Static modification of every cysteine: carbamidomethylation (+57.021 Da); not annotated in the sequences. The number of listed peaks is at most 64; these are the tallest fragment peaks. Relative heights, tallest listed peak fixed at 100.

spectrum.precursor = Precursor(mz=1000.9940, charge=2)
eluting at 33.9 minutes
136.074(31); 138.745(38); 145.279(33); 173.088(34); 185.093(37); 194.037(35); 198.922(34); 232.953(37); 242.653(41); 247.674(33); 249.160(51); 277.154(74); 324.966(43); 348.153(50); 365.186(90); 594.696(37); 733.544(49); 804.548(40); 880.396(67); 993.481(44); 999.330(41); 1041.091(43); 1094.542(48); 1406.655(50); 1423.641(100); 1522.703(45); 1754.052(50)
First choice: IYTTVTNNTICGQAVSMK - probable
Molecular formula: C84H141N23O29S2; Monoisotopic mass: 1999.9707 Da; Error: +1.4 ppm; Share of listed intensity explained: 48%; Backbone bonds with an ion: 6 of 17; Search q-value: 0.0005; Specificity: one end was not made by the enzyme; Order taken from the database: I1-Y2, T3-V5, T6-N8, C11-V15, S16-K18
Matched peaks: 136.074 -> Imm-Y; 249.160 -> a2; 277.154 -> b2; 348.153 -> y3-NH3; 365.186 -> y3; 880.396 -> y8; 993.481 -> y9; 1094.542 -> y10; 1406.655 -> y13-NH3; 1423.641 -> y13

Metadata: The peptides come from proteins digested with trypsin. The fragmentation method was HCD, and the measurements were made on Q Exactive HF.